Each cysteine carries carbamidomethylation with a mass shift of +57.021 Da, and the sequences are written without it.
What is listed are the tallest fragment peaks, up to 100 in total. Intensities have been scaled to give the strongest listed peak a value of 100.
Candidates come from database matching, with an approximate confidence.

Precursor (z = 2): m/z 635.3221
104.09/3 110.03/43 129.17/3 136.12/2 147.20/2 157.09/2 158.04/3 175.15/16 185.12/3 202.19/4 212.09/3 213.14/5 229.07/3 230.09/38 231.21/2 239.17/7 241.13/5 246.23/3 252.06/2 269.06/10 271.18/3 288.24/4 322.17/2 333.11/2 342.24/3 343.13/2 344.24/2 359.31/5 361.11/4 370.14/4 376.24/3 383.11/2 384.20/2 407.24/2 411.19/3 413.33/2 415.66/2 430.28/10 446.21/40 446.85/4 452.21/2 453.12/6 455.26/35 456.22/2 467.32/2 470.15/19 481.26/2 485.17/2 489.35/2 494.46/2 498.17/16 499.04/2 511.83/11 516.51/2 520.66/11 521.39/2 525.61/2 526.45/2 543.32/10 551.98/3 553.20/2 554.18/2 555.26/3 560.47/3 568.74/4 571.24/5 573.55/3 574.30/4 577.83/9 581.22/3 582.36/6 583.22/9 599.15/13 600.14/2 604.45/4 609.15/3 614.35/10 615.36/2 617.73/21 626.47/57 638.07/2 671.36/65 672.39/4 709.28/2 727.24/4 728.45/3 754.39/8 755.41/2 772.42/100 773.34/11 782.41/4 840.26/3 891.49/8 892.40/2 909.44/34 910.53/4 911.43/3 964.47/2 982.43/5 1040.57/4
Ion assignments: 104.09: Imm-M, 110.03: Imm-H, 158.04: y1-NH3, 175.15: y1, 212.09: b2-H2O, 230.09: b2, 271.18: y2-NH3, 288.24: y2, 333.11: a3, 342.24: y3-NH3, 359.31: y3, 361.11: b3, 430.28: y4, 446.21: y9-H2O++, 455.26: y9++, 470.15: a4, 498.17: b4, 499.04: b4 13C, 511.83: y10-H2O++, 520.66: y10++, 543.32: y5, 571.24: a5, 577.83: y11++, 581.22: b5-H2O, 599.15: b5, 600.14: b5 13C, 614.35: y6, 615.36: y6 13C, 626.47: parent-H2O++, 671.36: y7, 672.39: y7 13C, 709.28: b7-H2O, 727.24: b7, 754.39: y8-H2O, 772.42: y8, 773.34: y8 13C, 840.26: b8, 891.49: y9-H2O, 909.44: y9, 910.53: y9 13C, 982.43: b10, 1040.57: y10
Leading candidate: DNMHTGALAALR, very high
Modified residues: none | Calculated mass: 1268.6296 Da | Precursor mass error: +0.1 ppm | Intensity explained: 77% | Bond coverage: 11 of 11 | Residues whose order the peaks leave open: none

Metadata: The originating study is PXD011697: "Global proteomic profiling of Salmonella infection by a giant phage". Sample origin: Salmonella phage SPN3US. The sample: material: cells; medium: M9CA medium with glucose. Proteins were cut into peptides with trypsin. Acquisition was done on Orbitrap Fusion Lumos. Fragment masses are of low resolution, good to about 0.5 m/z.